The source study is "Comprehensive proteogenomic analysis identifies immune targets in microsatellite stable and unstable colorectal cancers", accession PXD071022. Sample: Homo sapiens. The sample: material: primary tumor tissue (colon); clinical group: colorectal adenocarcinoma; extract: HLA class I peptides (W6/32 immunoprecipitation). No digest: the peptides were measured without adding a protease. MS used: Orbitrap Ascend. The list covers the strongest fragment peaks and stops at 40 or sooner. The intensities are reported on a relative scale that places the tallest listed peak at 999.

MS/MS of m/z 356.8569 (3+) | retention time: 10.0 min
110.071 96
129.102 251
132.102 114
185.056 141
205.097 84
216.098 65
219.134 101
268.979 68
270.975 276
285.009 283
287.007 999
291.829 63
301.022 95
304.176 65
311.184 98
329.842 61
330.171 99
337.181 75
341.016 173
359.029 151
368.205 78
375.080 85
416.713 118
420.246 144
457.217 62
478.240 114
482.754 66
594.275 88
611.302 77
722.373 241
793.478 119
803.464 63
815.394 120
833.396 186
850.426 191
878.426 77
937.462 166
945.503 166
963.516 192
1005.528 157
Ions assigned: [(132.102, "y1 +L"), (219.134, "y2 +S"), (420.246, "y7^2+"), (457.217, "b4"), (594.275, "b5 +H"), (722.373, "b6 +K"), (850.426, "b7 +Q"), (937.462, "b8 +S"), (833.396, "b7-NH3"), (416.713, "b7-H2O^2+"), (110.071, "H immonium")]
Match: DNARHKQSL
How sure: 0.99
Modifications: none; Precursor mass error: +1.6 ppm; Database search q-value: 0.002; Source protein: Desmoplakin (DSP, P15924); Organism: Homo sapiens; Measured neutral mass: 1067.549 Da; Stretches of unproven order: D1-N2, A3-R4